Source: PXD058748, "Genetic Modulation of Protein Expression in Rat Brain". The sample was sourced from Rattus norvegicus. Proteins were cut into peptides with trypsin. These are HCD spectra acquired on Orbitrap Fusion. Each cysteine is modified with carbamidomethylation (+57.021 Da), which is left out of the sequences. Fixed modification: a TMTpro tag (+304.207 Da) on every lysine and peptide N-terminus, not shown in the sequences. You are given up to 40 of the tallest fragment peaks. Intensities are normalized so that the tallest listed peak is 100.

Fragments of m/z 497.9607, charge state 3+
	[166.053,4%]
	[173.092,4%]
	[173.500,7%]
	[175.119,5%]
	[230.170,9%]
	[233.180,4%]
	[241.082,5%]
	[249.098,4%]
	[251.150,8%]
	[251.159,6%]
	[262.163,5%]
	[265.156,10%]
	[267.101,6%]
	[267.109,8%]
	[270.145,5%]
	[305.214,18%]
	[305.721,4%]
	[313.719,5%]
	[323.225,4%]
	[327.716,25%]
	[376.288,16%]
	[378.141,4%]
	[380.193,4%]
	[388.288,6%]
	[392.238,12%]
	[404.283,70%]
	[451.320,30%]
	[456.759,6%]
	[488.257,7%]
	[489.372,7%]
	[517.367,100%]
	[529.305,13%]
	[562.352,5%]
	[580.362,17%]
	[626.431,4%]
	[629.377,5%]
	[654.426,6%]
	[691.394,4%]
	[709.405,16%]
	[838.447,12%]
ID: VLHEEEK
P(correct): 99%
Chemical formula: C54[13C]14H112N12[15N]4O20 | Mass error: +0.9 ppm | Explained intensity: 77% | Cleavages seen: 6 of 6 | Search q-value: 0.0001 | Measured neutral mass: 1490.860 Da
Fragment ions: 517.367 b2 | 404.283 b1 | 451.320 y1 | 327.716 b3 2+ | 305.214 tag ion | 580.362 y2 | 709.405 y3 | 376.288 a1 | 392.238 b4 2+ | 838.447 y4 | 267.109 internal-HE | 251.150 internal-LH | 488.257 y5 2+ | 489.372 a2 | 654.426 b3 | 456.759 b5 2+ | 562.352 y2-H2O | 691.394 y3-H2O | 626.431 a3 | 249.098 internal-HE-H2O | 380.193 internal-LHE